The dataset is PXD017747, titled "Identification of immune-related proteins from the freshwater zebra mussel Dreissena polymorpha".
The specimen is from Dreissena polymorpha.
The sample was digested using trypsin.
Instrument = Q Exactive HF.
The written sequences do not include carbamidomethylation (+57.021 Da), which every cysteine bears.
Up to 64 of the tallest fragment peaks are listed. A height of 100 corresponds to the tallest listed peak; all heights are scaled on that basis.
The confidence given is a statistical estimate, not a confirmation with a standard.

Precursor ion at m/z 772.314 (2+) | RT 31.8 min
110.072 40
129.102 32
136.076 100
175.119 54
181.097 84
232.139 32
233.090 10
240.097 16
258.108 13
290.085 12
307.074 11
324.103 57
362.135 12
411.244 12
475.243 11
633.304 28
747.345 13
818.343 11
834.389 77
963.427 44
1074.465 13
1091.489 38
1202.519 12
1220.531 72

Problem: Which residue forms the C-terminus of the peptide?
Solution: The residue is arginine (R).

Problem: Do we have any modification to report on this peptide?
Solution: None to report.

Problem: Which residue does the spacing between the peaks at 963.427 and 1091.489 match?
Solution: Measured gap 128.062 versus residue mass 128.059: a match to glutamine (Q).

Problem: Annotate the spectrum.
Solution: y1+ 175.119; y2+ 232.139; y4+ 475.243; y6+ 633.304; y7+ 747.345; y8+ 834.389; y9+ 963.427; y10+ 1091.489; y11+ 1220.531; b2+ 324.103; y10-NH3+ 1074.465; y11-H2O+ 1202.519; EQ-H2O internal 240.097; EQ internal 258.108; imm(Y) 136.076

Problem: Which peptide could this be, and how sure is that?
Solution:
* YCEQESNGTGWGR [99%]

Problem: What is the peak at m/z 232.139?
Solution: Peak at m/z 232.139, assigned y2+: the last 2 residues (GR), charge 1+.

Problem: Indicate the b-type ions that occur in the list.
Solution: b2.

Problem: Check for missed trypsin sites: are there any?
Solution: No missed sites.

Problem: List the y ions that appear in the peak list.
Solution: y1, y2, y4, y6, y7, y8, y9, y10 and y11.